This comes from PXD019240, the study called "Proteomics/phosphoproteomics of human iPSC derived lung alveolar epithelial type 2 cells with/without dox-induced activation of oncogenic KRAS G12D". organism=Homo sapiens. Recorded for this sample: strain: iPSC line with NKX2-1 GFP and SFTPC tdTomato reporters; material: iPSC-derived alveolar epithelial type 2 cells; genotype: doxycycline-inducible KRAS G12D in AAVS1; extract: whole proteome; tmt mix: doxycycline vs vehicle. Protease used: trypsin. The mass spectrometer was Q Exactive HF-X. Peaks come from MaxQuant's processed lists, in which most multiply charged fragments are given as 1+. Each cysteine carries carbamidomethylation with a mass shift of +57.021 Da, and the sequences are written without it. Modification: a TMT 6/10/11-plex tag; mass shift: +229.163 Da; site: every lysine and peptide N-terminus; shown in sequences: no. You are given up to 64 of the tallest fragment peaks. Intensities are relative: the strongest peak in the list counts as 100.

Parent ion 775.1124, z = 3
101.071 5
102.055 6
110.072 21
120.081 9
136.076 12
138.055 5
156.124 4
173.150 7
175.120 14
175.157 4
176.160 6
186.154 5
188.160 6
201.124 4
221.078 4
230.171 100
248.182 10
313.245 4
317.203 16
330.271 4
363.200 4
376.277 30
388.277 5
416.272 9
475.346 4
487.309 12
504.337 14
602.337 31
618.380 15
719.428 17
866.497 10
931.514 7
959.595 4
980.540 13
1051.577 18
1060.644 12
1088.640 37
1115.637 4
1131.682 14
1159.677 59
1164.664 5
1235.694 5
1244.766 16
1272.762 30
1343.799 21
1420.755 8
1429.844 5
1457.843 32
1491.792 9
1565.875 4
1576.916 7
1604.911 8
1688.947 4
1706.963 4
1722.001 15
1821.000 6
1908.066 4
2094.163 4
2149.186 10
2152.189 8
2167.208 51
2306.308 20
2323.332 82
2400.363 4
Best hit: SVADKEAIANFTNQK - very high, 99%
Modifications: only the fixed ones; Molecular formula: C94[13C]12H174N23[15N]3O31; Mass error: +0.1 ppm; Protein: BMP-2-inducible protein kinase (BMP2K, Q9NSY1); Position in protein: 599-613; Organism: Homo sapiens
Identified fragments: tag ion at 230.171, precursor at 2323.332, b7 at 1159.677, b6 at 1088.640, b10 at 1457.843, b4 at 602.337, b8 at 1272.762, y1 at 376.277, b9 at 1343.799, y7 at 1051.577, y4 at 719.428, b1 at 317.203, a8 at 1244.766, y11 at 1722.001, y3 at 618.380, y2 at 504.337, a7 at 1131.682, y6 at 980.540, a6 at 1060.644, b3 at 487.309, y5 at 866.497, b2 at 416.272, F immonium at 120.081, b11 at 1604.911, a11 at 1576.916, E immonium at 102.055, a2 at 388.277, y9 at 1235.694, a10 at 1429.844, Q immonium at 101.071, y8 at 1164.664, b12-NH3 at 1688.947, y13 at 1908.066, b5 at 959.595